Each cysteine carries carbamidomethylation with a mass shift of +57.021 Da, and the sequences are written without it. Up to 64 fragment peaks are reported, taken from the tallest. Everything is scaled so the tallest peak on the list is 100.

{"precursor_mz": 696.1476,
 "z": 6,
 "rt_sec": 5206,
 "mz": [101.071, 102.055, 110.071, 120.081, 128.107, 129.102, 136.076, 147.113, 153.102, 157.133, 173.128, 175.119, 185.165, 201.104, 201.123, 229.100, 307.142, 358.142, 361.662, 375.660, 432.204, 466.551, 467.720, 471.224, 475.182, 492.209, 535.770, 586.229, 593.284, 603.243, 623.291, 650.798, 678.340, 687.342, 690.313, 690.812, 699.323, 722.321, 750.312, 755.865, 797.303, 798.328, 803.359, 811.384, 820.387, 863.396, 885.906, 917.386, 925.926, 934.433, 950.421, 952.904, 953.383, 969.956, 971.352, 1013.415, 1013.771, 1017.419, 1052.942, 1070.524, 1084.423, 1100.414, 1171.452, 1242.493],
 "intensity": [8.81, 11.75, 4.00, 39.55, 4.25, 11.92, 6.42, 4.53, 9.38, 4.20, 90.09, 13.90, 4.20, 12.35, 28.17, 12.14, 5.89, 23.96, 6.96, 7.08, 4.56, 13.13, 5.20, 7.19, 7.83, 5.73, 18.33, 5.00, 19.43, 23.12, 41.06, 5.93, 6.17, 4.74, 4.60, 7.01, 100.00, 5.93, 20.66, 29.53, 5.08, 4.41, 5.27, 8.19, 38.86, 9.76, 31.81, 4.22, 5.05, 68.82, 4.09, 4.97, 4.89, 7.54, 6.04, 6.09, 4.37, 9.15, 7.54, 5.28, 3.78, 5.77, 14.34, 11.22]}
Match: TVPTEM(+15.99)QFLASSEGGHTEDAEAPMELPDDSKEEEHRR
Estimated probability: 90%
Chemical formula: C172H267N49O68S2
Share of listed intensity explained: 78%
Cleavages seen: 13 of 36
Taxon: Mus musculus
Stretches of unproven order: T1-V2, P3-Q7, L9-E21, S30-R36
Assigned peaks: 101.071: Imm-Q | 102.055: Imm-E | 110.071: Imm-H | 120.081: Imm-F | 173.128: a2 | 175.119: y1 | 201.104: internal-PM-CO | 201.123: b2 | 229.100: internal-PM | 358.142: internal-PME | 466.551: y11³⁺ | 471.224: internal-PMEL | 475.182: internal-PTEM(+15.99) | 535.770: y8²⁺ | 593.284: y9²⁺ | 603.243: internal-PTEM(+15.99)Q | 623.291: y15³⁺ | 650.798: y10²⁺ | 690.313: y11-H2O²⁺ | 690.812: y11-NH3²⁺ | 699.323: y11²⁺ | 750.312: internal-PTEM(+15.99)QF | 755.865: y12²⁺ | 803.359: b7 | 811.384: y13-H2O²⁺ | 820.387: y13²⁺ | 885.906: y14²⁺ | 925.926: y15-NH3²⁺ | 934.433: y15²⁺ | 950.421: b8 | 969.956: y16²⁺ | 1070.524: y8

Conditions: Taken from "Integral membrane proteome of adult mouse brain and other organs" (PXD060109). Derived from Mus musculus. The sample: genotype: wild type; material: kidney; extract: integral membrane fraction (carbonate-extracted); time: adult. Digest: trypsin.